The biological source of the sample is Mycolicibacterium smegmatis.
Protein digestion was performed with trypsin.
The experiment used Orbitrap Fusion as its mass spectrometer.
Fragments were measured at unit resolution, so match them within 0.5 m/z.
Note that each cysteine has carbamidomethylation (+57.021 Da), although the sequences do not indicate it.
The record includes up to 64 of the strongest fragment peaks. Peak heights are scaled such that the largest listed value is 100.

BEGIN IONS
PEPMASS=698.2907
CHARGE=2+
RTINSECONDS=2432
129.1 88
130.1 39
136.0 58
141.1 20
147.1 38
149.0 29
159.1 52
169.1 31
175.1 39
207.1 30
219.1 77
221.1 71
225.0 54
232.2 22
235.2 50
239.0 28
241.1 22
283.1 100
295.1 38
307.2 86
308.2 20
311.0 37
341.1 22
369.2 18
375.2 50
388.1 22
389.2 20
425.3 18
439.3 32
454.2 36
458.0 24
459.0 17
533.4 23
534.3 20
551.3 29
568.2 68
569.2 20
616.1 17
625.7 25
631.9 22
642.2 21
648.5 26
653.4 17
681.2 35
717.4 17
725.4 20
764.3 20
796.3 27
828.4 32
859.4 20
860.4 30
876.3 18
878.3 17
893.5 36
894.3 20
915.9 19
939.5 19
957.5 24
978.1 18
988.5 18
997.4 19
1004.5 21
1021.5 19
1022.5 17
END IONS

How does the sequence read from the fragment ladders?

With m/z 698.2907 and charge 2+, the precursor has a neutral mass of 1394.567 Da.

We read the y series from the C-terminus, starting from water plus a proton (19.018):
y1 147.1: +128.1 = K/Q
y2 307.2: +160.1 = C(+57.02)
y3 454.2: +147.0 = F
y5 681.2: +227.0 = a gap that could be A + R, or K/Q + V, or L/I + N
y6 828.4: +147.2 = tentatively F, or M(+15.99)
y7 957.5: +129.1 = E
Last y ion to whole peptide (MH+): 438.1 = residues left unassigned

The b-ion series, read from the N-terminus, with a start of 1.007 (one proton):
b2 311.0: +310.0 = a gap that could be F + Y, or M(+15.99) + Y
b3 439.3: +128.3 = K/Q

That gives {310.0}(K/Q)E{147.2}{227.0}FC(K/Q); these steps do not settle the rest.

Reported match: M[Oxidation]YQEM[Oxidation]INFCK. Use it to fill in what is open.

310.0 Da is M[Oxidation]Y, whose residues add up to 310.099.
147.2 Da is M[Oxidation], whose residues add up to 147.035.
227.0 Da is IN, whose residues add up to 227.127.
The whole peptide comes to 1394.567 Da, against 1394.567 measured.

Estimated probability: 99%
Ions assigned:
283.1  a(2)
129.1  y(1)-H2O
307.2  y(2)
568.2  y(4) or b(4)
136.0  imm Y
147.1  y(1)
311.0  b(2)
454.2  y(3)
681.2  y(5)
828.4  y(6)
439.3  b(3)
551.3  y(4)-NH3 or b(4)-NH3
957.5  y(7)